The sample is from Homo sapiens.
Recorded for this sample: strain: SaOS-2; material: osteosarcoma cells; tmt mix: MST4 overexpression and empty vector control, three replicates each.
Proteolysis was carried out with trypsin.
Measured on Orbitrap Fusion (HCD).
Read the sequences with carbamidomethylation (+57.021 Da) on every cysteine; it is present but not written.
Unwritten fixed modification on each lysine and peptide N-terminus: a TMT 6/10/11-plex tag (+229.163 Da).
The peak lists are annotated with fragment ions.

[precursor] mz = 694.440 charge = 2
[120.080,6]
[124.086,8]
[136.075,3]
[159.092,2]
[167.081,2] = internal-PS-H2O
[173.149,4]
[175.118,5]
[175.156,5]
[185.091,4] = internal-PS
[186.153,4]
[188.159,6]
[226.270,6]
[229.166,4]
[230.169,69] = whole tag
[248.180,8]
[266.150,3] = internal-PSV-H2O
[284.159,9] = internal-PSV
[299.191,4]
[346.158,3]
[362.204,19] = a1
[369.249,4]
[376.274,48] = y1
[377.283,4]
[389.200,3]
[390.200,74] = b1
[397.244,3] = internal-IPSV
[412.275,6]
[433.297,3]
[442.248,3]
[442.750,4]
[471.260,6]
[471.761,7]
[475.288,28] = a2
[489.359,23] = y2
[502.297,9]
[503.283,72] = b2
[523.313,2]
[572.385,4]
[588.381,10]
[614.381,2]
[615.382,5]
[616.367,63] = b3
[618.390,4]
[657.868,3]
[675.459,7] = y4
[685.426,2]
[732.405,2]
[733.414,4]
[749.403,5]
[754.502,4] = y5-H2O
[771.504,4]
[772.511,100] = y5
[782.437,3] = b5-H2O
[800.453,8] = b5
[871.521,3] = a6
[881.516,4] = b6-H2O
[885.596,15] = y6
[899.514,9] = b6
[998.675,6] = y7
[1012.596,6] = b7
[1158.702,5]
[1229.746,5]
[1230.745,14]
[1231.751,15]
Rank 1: CIIPSVIK, near certain, 99%
Modified residues: only the fixed ones
Intensity explained: 74%
Measured neutral mass: 1386.865 Da
Order not fixed by the main ion series: none